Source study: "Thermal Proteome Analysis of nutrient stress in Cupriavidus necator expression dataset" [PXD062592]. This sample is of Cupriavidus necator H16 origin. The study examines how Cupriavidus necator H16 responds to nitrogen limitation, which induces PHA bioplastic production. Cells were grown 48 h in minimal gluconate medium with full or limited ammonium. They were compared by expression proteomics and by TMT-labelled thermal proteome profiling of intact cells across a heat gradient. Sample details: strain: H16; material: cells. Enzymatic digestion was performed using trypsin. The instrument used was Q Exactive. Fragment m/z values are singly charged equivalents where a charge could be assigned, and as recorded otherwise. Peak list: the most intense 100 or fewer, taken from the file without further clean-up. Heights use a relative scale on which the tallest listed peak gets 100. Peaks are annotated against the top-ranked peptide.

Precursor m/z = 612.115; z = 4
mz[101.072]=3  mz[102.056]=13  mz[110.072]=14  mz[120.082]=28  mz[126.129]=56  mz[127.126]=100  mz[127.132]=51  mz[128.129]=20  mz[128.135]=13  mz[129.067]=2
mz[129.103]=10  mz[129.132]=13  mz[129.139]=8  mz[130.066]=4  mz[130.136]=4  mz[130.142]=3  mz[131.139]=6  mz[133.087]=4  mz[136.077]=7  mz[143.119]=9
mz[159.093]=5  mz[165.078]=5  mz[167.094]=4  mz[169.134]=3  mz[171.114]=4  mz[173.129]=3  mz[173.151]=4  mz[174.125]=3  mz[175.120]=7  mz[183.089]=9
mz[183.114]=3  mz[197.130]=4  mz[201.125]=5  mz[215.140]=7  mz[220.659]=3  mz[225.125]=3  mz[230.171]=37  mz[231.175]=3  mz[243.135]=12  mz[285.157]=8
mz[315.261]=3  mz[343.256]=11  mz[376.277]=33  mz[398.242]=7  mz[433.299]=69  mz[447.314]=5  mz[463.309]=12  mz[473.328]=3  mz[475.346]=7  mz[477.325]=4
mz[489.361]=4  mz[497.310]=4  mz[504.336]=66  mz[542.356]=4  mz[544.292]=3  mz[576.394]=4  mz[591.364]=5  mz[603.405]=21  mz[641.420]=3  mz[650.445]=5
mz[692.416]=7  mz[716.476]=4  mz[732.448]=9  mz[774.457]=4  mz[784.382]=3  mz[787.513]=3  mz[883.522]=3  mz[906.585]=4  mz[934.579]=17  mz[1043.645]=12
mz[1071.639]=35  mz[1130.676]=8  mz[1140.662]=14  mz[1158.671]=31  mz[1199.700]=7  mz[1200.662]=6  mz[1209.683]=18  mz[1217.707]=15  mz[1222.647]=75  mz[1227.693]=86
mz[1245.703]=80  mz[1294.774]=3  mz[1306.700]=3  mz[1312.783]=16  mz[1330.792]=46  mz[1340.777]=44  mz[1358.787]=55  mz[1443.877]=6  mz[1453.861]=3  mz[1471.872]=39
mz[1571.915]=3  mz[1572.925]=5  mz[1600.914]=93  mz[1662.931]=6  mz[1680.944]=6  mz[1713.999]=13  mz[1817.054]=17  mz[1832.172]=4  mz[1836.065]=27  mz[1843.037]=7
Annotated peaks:
ion	m/z
y1	376.277
y2	433.299
y3	504.336
y4	603.405
y5	732.448
b2	716.476
b3	787.513
b4	934.579
b5	1071.639
b6	1158.671
b7	1245.703
b8	1358.787
b9	1471.872
b10	1600.914
b11	1713.999
b12	1843.037
b6-H2O	1140.662
b7-H2O	1227.693
b8-H2O	1340.777
b9-H2O	1453.861
a4	906.585
a5	1043.645
a6	1130.676
a7	1217.707
a8	1330.792
a9	1443.877
a10	1572.925
internal AG-CO	101.072
internal AG	129.067
internal VA-CO	143.119
internal VA	171.114
internal SI-CO	173.129
internal SI-H2O	183.114
internal SI	201.125
internal LE-CO	215.140
internal LE-H2O	225.125
internal LE	243.135
imm(E)	102.056
imm(H)	110.072
imm(F)	120.082
cleaved tag	230.171
reporter ion	126.129
reporter ion	127.126
reporter ion	127.132
reporter ion	128.129
reporter ion	128.135
reporter ion	129.132
reporter ion	129.139
reporter ion	130.136
reporter ion	130.142
reporter ion	131.139
cleaved tag isotope	231.175
Ranking:
1. [+229.1629]-K[+229.1629]EAFHSSILELEVAGK[+229.1629] (0.99)
Matched intensity: 77%
Bonds covered: 14 of 15
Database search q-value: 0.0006
Protein's organism: Cupriavidus necator
Order not fixed by the main ion series: K1-E2